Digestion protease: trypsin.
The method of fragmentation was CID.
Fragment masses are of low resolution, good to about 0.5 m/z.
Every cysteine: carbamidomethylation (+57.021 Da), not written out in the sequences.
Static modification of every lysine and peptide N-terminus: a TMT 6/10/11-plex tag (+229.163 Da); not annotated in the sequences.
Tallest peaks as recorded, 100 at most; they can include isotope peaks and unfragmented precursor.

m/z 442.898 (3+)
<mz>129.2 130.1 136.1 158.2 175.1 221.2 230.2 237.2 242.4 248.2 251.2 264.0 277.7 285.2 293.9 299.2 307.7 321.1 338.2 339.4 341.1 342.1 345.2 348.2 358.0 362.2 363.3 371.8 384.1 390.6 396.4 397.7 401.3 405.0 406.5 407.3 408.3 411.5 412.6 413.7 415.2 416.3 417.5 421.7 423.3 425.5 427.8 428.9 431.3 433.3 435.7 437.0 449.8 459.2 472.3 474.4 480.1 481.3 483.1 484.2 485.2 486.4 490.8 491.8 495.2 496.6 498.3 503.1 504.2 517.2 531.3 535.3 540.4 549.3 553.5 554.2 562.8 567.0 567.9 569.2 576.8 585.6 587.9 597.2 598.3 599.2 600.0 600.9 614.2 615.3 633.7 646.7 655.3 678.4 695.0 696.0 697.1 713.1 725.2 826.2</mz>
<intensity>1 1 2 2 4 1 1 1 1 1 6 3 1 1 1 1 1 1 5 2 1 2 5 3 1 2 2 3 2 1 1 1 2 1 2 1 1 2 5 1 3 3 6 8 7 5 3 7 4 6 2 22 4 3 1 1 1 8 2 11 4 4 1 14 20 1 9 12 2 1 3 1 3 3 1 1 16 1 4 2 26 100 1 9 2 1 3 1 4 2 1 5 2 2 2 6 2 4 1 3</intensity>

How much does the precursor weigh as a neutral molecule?
1325.672 Da = 3 × (m/z − 1.00728).

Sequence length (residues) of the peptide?
8 residues in total.

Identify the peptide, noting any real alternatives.
DRLQSCYR (high, 99%)

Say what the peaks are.
175.1	y1+
338.2	y2+
345.2	b1+
371.8	b4++
437.0	p-H2O+++
491.8	y7++
495.2	b6++
498.3	y3+
576.8	b7++

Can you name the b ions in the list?
b1, b4, b6 and b7.